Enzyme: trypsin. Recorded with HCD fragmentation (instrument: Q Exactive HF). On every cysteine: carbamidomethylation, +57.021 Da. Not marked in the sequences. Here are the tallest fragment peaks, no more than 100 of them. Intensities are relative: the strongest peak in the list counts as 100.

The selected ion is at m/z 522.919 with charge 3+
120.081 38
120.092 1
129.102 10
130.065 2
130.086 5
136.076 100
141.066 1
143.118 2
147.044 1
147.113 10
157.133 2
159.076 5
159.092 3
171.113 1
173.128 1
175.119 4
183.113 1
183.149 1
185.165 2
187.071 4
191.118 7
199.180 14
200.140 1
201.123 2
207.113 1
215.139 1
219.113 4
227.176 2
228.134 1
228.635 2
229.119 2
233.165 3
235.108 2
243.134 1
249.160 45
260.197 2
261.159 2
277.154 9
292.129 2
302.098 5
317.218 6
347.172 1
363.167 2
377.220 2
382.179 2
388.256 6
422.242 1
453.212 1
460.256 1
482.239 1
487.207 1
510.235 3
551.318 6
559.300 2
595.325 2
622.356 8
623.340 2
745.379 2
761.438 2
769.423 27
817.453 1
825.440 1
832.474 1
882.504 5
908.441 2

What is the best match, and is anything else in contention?
1. LIDADMYWHFQK | firm

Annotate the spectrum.
ion	m/z
imm Y	136.076
imm F	120.081
a2	199.180
y1	147.113
y1-H2O	129.102
internal DA-CO	159.076
internal DAD	302.098
y1-NH3	130.086
internal DA	187.071
imm W	159.092
internal ID-CO	201.123
y5	745.379
y4	559.300
y6	908.441
internal ID	229.119
b2	227.176
internal YWH	487.207
y3	422.242
Probable second peptide in the scan: YLFAYAGIK/2 at m/z 523.29, with y2 260.197, b2 277.154, y3 317.218, y4 388.256, y5 551.318, y6 622.356, y7 769.423, y8 882.504